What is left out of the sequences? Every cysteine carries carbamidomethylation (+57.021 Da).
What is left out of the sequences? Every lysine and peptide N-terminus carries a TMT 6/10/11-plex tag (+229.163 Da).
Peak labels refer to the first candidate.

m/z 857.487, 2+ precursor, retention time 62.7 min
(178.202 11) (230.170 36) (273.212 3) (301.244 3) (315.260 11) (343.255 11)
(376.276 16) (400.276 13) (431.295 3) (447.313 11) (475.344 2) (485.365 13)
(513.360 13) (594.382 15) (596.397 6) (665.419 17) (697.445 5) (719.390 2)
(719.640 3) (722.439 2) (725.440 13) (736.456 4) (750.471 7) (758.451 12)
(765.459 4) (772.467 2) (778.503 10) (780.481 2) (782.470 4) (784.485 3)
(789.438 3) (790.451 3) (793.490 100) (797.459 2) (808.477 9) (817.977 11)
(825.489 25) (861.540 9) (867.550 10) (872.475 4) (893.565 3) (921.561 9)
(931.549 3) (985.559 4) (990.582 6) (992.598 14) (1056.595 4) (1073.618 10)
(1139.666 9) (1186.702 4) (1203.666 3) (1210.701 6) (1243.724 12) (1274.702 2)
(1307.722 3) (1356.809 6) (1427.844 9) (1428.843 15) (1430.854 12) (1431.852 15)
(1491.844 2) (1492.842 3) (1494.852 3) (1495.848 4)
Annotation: 376.276 -> y1, 447.313 -> y2, 594.382 -> y3, 665.419 -> y4, 778.503 -> y5, 343.255 -> b1, 400.276 -> b2, 513.360 -> b3, 789.438 -> b5, 861.540 -> y6-CH4SO, 990.582 -> y7-CH4SO, 1307.722 -> y10-CH4SO, 596.397 -> b4-CH4SO, 725.440 -> b5-CH4SO, 872.475 -> b6-CH4SO, 985.559 -> b7-CH4SO, 1056.595 -> b8-CH4SO, 1203.666 -> b9-CH4SO, 1274.702 -> b10-CH4SO, 315.260 -> a1, 485.365 -> a3, 825.489 -> p-CH4SO 2+, 230.170 -> whole tag
Candidates, best first:
  LGLM[+15.9949]EM[+15.9949]IAFAK [99%]
Molecular formula: C72[13C]8H134N14[15N]2O20S2 | Share of listed intensity explained: 42% | Order not fixed by the main ion series: M4-E5

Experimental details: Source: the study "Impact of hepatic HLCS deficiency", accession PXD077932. Taxon: Mus musculus. The sample: run type: fraction series; material: liver; genotype: Hlcs floxed; time: 24 h fasted; tmt mix: eGFP-injected control and iCre-injected Hlcs liver knockout; fraction: 11. The proteins underwent trypsin digestion. Instrument: Orbitrap Fusion Lumos (fragmentation by HCD).